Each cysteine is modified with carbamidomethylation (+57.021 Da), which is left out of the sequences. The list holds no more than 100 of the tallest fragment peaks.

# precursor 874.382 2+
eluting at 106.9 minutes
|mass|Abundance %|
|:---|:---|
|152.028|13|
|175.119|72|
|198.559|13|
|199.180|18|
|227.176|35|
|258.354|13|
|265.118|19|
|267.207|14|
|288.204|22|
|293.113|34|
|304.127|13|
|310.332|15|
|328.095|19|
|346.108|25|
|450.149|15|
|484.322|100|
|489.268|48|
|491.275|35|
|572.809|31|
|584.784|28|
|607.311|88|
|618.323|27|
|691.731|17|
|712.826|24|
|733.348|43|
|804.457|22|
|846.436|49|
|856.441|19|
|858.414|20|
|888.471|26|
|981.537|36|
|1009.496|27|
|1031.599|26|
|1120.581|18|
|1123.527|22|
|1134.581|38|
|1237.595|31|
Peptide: EM[Oxidation]SFNNYLDADSAVR
Confidence: 99%
Runners-up: none found
PTMs: oxidation on M2 | Monoisotopic mass: 1746.7519 Da | From protein: Bifunctional purine biosynthesis protein PurH (purH, O67775) | Observed mass: 1746.749 Da
Assigned peaks: 175.119 (y1) | 346.108 (b3-H2O) | 618.323 (y6) | 733.348 (y7) | 846.436 (y8) | 1009.496 (y9) | 1123.527 (y10) | 1237.595 (y11)

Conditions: This sample is of Aquifex aeolicus origin. Conditions of this sample: strain: VF5; material: cells; medium: SME mineral medium with thiosulfate under H2/CO2; time: late exponential phase; extract: total protein extract (5% SDS), S-Trap digestion. The enzyme used for digestion was trypsin. Run on Q Exactive, fragmented with HCD.